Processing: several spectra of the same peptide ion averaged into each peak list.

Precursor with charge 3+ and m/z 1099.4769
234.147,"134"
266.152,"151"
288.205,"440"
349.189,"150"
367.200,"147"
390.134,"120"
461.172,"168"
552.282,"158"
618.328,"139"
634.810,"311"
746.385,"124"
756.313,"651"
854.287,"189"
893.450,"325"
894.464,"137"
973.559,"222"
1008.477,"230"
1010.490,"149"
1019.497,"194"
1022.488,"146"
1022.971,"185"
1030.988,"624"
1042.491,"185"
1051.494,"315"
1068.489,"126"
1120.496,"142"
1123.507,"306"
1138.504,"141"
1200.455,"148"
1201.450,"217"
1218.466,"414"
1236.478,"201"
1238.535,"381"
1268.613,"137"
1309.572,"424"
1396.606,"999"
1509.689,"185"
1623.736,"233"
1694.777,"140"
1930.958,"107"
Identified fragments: 288.205 -> y2 +LR | 618.328 -> y5 +NTD | 746.385 -> y6 +Q | 893.450 -> y7 +F | 1008.477 -> y8 +D | 1123.507 -> y9 +D | 1238.535 -> y10 +D | 1309.572 -> y11 +A | 1396.606 -> y12 +S | 1509.689 -> y13 +L | 1623.736 -> y14 +N | 1694.777 -> y15 +A | 1030.988 -> y19²⁺ | 854.287 -> b7 | 1236.478 -> b11 | 756.313 -> b7-H3PO4 | 1138.504 -> b11-H3PO4 | 1218.466 -> b11-H2O | 266.152 -> int. PPA | 367.200 -> int. TPPA | 552.282 -> int. PPATAN | 894.464 -> y7 iso1
Possible sequences: {"C[Carbamidomethyl]DGS[Phospho]PRTPPSTPPATANLSADDDFQNTDLR": "favoured, 80%", "C[Carbamidomethyl]DGSPRT[Phospho]PPSTPPATANLSADDDFQNTDLR": "outside chance, 10%"}
Protein match: Deoxynucleoside triphosphate triphosphohydrolase SAMHD1 (Samhd1, Q60710)
Protein's organism: Mus musculus

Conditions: Source species: Mus musculus. Fragmentation method: HCD.